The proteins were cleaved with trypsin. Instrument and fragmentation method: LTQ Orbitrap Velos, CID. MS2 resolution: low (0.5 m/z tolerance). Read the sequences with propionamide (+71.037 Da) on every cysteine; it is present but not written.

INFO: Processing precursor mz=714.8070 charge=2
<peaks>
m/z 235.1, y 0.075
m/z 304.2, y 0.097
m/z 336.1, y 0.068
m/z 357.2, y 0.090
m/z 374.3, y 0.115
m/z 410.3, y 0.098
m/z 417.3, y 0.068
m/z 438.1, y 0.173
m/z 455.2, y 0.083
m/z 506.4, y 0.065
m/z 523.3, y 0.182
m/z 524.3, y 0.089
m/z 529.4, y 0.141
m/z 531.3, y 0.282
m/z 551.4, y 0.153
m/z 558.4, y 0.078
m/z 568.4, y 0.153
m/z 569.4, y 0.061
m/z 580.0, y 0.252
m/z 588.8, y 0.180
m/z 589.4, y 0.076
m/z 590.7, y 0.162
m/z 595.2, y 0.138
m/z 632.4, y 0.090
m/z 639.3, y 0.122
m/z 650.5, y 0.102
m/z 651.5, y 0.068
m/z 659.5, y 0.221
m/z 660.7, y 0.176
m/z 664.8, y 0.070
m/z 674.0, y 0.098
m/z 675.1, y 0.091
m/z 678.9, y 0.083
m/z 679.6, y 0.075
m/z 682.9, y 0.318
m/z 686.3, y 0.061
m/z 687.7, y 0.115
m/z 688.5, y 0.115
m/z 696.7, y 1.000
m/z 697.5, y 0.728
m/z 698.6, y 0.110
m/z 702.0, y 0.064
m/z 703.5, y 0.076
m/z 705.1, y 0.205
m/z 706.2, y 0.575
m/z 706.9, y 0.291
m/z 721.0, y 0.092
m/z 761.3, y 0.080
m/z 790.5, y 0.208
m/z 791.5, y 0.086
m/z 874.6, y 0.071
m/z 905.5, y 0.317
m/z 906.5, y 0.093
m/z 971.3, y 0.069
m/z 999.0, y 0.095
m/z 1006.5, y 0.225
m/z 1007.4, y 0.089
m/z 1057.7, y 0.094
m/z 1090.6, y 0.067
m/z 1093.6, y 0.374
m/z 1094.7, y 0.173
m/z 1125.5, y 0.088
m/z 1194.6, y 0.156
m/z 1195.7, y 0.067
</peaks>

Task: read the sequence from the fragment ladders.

The precursor is at m/z 714.8070, its charge is 2+, and its neutral mass is 1427.599 Da.

Beginning at water plus a proton (19.018), read the y ions from the C-terminus:
y2 304.2: +285.2 = maybe E + R, or V + W; order not shown
y3 417.3: +113.1 = L/I
y4 531.3: +114.0 = N
y5 659.5: +128.2 = K/Q
y6 790.5: +131.0 = M
y7 905.5: +115.0 = D
y8 1006.5: +101.0 = T
y9 1093.6: +87.1 = S
y10 1194.6: +101.0 = T
Last y ion to MH+: 234.0 = maybe A + Y, or F + S, or H + P, or M(+15.99) + S; order not shown

The b-ion series, read from the N-terminus, with a start of 1.007 (one proton):
b2 235.1: +234.1 = maybe A + Y, or F + S, or H + P, or M(+15.99) + S; order not shown
b3 336.1: +101.0 = T
b5 524.3: +188.2 = maybe G + M, or S + T; order not shown
b6 639.3: +115.0 = D
b ion 1125.5: +486.2 = a gap (residues unknown)
Last b ion to whole peptide (MH+, less water): 285.1 = maybe E + R, or V + W; order not shown

These singly charged ions give only part of the sequence: [gap 234.1]TSTDM(K/Q)NL[gap 285.2]. L stands for leucine or isoleucine, which have the same mass.

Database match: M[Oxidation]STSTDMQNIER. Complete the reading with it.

M[Oxidation]S weighs 234.067, for the gap of 234.1.
ER weighs 285.144, for the gap of 285.2.
Total: 1427.602 Da calculated, 1427.599 Da from the precursor.

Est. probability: 0.99
Peak annotations: 235.1 is b2+ | 304.2 is y2+ | 336.1 is b3+ | 417.3 is y3+ | 506.4 is b5-H2O+ | 524.3 is b5+ | 531.3 is y4+ | 639.3 is b6+ | 659.5 is y5+ | 706.2 is parent-H2O++ | 790.5 is y6+ | 791.5 is y6+ iso1 | 905.5 is y7+ | 906.5 is y7+ iso1 | 1006.5 is y8+ | 1007.4 is y8+ iso1 | 1093.6 is y9+ | 1094.7 is y9+ iso1 | 1125.5 is b10+ | 1194.6 is y10+ | 1195.7 is y10+ iso1